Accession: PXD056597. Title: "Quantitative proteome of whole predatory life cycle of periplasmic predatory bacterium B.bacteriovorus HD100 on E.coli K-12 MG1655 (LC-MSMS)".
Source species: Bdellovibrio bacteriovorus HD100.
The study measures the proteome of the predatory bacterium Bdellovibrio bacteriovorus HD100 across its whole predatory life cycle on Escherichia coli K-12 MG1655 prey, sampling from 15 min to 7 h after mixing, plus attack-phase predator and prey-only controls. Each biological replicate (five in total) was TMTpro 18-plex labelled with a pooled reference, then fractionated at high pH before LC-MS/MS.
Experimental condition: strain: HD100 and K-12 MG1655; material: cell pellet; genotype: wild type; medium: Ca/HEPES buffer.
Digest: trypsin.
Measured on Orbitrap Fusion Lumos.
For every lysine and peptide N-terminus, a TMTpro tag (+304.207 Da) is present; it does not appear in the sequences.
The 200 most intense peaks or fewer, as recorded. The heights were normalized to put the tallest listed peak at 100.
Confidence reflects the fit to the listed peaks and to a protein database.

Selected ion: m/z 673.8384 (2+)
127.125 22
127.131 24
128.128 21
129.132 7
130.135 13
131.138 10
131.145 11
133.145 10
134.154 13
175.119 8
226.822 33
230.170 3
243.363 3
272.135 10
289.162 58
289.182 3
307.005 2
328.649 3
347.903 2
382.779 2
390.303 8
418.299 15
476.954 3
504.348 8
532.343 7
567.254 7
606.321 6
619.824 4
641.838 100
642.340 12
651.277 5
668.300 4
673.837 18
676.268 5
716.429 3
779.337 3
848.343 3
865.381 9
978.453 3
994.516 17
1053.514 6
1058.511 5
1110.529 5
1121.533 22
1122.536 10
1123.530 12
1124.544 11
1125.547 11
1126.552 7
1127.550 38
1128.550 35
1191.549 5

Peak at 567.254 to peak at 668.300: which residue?
Gap of 101.046 observed, consistent with residue mass 101.048 for threonine (T).

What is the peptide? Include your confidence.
{"INM(ox)TYDNR": "almost certain"}

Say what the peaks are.
reporter 127.125
reporter 127.131
reporter 128.128
reporter 129.132
reporter 130.135
reporter 131.138
reporter 131.145
reporter 133.145
reporter 134.154
y(1) 175.119
y(2)-NH3 272.135
y(2) 289.162
a(1) 390.303
b(1) 418.299
a(2) 504.348
b(2) 532.343
y(4) 567.254
precursor-CH4SO++ 641.838
precursor-CH4SO++ M+1 642.340
y(5)-NH3 651.277
y(5) 668.300
precursor++ 673.837
b(4)-CH4SO 716.429
y(7)-CH4SO 865.381
b(6)-CH4SO 994.516
b(6) 1058.511

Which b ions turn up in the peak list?
b1, b2 and b6.

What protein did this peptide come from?
Similar to cell wall-associated protein wapA (Bd0109, Q6MRH5), residues 462 to 469.

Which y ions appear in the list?
y1, y2, y4 and y5.